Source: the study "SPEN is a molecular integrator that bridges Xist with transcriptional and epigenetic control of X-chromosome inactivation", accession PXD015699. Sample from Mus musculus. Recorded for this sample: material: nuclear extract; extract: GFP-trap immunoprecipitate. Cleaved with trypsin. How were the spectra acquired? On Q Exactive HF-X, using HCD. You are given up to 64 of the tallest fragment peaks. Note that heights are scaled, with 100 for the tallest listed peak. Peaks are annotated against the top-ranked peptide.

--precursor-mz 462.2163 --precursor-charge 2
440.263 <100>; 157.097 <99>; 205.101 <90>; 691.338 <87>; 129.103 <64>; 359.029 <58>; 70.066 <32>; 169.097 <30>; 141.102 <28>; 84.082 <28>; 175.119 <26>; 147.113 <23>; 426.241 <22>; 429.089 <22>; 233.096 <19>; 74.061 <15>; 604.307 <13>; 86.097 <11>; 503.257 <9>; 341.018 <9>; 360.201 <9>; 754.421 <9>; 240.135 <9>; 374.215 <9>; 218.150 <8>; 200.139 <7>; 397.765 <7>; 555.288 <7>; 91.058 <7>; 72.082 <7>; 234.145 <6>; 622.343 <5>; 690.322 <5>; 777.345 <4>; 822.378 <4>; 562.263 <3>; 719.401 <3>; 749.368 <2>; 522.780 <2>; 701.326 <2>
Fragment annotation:
175.119: y1
374.215: y3
503.257: y4
604.307: y5
691.338: y6
822.378: y7
233.096: b2
74.061: a1
205.101: a2
First choice: TMSTEQAR
Assignment confidence: very high
Modifications: none
Elemental formula: C35H62N12O15S
Mass error: +0.2 ppm
Share of listed intensity explained: 30%
Cleavages seen: 6 of 7
Neutral mass: 922.418 Da
Order not shown by the fragments: Q6-A7